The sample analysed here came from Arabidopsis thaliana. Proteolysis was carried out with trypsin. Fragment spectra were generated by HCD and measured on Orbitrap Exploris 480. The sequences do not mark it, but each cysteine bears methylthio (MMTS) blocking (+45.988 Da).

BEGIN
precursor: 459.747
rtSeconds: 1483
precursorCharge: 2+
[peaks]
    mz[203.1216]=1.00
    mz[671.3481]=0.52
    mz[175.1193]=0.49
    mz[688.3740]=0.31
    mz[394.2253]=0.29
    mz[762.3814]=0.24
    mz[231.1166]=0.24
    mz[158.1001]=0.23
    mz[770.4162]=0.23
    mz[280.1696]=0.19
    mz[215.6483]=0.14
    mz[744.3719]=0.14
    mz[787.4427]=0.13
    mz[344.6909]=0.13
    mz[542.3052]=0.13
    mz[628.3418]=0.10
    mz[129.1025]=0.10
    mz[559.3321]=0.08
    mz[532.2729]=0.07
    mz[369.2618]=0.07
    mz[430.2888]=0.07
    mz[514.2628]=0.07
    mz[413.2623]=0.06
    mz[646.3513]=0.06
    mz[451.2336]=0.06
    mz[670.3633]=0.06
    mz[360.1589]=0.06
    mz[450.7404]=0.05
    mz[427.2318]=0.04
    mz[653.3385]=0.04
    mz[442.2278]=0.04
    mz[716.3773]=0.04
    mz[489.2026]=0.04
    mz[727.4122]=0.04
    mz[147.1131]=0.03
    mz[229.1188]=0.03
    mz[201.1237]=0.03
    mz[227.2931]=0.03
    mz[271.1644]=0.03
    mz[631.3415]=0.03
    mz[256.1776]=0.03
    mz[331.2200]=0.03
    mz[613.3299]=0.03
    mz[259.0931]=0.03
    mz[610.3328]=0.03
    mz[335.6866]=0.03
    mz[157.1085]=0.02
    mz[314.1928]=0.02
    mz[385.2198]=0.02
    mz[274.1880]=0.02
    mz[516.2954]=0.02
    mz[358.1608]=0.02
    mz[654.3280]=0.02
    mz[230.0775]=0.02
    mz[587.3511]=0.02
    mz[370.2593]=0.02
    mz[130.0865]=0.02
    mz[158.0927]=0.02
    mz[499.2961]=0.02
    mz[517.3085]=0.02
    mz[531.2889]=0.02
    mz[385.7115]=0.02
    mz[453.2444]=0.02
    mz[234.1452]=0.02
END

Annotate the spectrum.
y1 (175.1193), y2 (331.2200), y3 (430.2888), y4 (559.3321), y4^2 (280.1696), y5 (688.3740), y5^2 (344.6909), y6 (787.4427), y6^2 (394.2253), b2 (231.1166), b3 (360.1589), b4 (489.2026), b6 (744.3719), y1-H2O (157.1085), y1-NH3 (158.0927), y2-NH3 (314.1928), y3-NH3 (413.2623), y4-NH3 (542.3052), y4-H2O^2 (271.1644), y5-H2O (670.3633), y5-NH3 (671.3481), y5-H2O^2 (335.6866), y6-NH3 (770.4162), y6-H2O^2 (385.2198), y6-NH3^2 (385.7115), a2 (203.1216), a6 (716.3773), p-H2O^2 (450.7404), p-NH3^2 (451.2336), int VE-CO (201.1237), int VE (229.1188), int VR (256.1776), int EE (259.0931), int VEE (358.1608), int EEVR (514.2628)

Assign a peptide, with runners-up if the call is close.
MVEEVRR, almost certain

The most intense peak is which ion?
That's a2 at m/z 203.1216, in other words the first 2 residues (MV), charge 1+, minus CO.